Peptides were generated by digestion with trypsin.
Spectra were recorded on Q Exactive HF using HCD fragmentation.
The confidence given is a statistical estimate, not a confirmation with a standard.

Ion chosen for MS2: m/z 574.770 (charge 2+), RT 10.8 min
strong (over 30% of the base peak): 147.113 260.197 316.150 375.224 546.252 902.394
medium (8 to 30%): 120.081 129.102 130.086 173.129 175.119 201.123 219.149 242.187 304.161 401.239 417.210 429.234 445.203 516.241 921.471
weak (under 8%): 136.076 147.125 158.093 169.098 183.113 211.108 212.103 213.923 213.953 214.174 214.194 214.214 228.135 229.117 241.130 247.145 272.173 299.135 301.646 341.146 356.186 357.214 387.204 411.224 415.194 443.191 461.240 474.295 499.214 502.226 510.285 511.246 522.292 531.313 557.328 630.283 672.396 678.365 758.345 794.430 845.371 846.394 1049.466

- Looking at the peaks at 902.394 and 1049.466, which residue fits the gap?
  Here the gap is 147.072, a match for phenylalanine (F) with its residue mass of 147.068.

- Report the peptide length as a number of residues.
  10 amino acid residues.

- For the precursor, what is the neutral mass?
  (m/z − 1.00728) × 2 = 1147.525 Da.

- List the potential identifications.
  VFGSQNPDER, 99%

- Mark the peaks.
  120.081: imm. F; 158.093: y1-NH3; 175.119: y1; 219.149: a2; 247.145: b2; 304.161: b3; 443.191: y8-NH3²⁺; 499.214: y4-NH3; 502.226: b5-NH3; 516.241: y4; 630.283: y5; 758.345: y6; 845.371: b8; 902.394: y8; 1049.466: y9